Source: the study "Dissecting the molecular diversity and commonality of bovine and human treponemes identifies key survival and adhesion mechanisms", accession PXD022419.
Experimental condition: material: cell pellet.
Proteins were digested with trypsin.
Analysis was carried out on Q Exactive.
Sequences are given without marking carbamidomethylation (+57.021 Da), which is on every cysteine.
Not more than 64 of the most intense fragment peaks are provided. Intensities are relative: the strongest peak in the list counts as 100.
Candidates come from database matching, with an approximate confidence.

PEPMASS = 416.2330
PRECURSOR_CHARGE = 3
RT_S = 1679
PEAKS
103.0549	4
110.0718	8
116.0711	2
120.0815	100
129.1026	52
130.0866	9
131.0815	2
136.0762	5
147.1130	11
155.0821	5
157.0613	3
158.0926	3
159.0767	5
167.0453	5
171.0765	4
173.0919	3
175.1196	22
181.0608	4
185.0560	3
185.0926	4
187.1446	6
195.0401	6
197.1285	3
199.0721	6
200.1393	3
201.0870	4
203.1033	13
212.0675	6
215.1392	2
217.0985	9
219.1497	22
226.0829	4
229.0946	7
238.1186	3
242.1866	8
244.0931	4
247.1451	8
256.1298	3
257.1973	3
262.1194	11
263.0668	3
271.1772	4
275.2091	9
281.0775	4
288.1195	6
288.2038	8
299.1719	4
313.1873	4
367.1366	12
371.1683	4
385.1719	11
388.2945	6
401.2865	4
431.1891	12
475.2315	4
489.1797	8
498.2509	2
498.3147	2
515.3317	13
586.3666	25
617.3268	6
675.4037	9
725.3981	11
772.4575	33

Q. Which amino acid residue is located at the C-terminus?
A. Lysine, symbol K.

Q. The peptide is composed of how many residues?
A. 11 residues.

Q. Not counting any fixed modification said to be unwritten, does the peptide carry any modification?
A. No, none.

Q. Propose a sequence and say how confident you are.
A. VFNNPSAELKK
Estimated confidence: 0.99

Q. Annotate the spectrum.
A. 120.08 imm. F, 129.10 y(1)-H2O, 772.46 y(7), 219.15 a(2), 385.17 PSAE internal, 147.11 y(1), 675.40 y(6), 275.21 y(2), 130.09 y(1)-NH3, 247.15 b(2), 288.12 SAE internal, 388.29 y(3), 475.23 b(4), 256.13 PSA internal, 257.20 y(2)-H2O, 238.12 PSA-H2O internal

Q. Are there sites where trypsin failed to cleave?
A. The enzyme failed to cut after K10, giving a count of 1.

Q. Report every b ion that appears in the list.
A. b2 and b4.

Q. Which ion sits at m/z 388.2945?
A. The peak at m/z 388.2945 belongs to y(3), i.e. the last 3 residues (LKK), charge 1+.

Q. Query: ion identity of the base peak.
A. m/z 120.0815 is assigned as imm. F, that is, the immonium ion of phenylalanine.